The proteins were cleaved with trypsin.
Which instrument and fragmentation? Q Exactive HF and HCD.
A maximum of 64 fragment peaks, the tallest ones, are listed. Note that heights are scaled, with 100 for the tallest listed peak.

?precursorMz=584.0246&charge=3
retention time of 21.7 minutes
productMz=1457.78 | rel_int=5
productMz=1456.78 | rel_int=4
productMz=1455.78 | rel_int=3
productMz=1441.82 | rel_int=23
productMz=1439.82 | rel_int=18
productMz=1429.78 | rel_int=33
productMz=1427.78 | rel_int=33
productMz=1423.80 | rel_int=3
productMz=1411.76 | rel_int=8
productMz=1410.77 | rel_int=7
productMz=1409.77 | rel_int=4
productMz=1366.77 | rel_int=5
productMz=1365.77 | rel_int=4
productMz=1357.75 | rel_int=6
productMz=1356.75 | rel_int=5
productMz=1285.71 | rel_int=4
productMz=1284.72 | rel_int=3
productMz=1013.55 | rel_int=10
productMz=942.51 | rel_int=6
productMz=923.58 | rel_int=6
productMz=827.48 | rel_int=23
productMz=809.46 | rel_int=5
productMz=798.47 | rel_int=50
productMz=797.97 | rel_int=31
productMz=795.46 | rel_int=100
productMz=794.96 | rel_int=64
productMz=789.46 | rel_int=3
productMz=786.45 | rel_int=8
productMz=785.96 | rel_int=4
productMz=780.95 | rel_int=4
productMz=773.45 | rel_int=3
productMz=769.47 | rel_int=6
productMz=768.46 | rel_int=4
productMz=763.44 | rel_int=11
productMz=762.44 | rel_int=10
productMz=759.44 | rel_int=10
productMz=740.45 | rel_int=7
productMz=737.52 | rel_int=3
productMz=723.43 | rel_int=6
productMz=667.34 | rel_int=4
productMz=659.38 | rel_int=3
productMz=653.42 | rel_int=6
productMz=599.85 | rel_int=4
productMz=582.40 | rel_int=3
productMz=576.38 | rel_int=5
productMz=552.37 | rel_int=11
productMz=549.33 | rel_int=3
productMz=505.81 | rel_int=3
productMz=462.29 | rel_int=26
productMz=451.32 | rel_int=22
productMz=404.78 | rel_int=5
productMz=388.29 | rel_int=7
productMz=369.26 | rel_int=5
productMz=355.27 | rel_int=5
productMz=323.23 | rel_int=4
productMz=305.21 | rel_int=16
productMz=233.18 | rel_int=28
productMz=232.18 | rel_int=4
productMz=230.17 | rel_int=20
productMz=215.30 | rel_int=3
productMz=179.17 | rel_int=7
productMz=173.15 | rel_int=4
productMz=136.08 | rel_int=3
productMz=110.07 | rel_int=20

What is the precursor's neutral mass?
1749.052 Da = 3 × (m/z − 1.00728).

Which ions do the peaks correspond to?
451.32,y1 +K(+304.21)
552.37,y2 +T
653.42,y3 +T
740.45,y4 +S
827.48,y5 +S
942.51,y6 +D
1013.55,y7 +A
737.52,b1 +(+304.21)-K(+304.21)
369.26,b1^2+
404.78,b2^2+ +A
923.58,b3 +D
462.29,b3^2+
505.81,b4^2+ +S
549.33,b5^2+ +S
599.85,b6^2+ +T
723.43,y4-17
809.46,y5-18
305.21,cleaved tag

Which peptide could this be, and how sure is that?
(+304.21)-K(+304.21)ADSSTTK(+304.21)
Confidence: confident, 99%

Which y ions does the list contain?
y1, y2, y3, y4, y5, y6 and y7.

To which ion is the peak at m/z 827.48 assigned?
The signal at m/z 827.48 is annotated y5: the last 5 residues (SSTTK), charge 1+.

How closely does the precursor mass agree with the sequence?
The computed m/z is 584.0224; the error is therefore +3.8 ppm.

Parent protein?
Protein DEK (DEK, P35659), residues 284 to 291.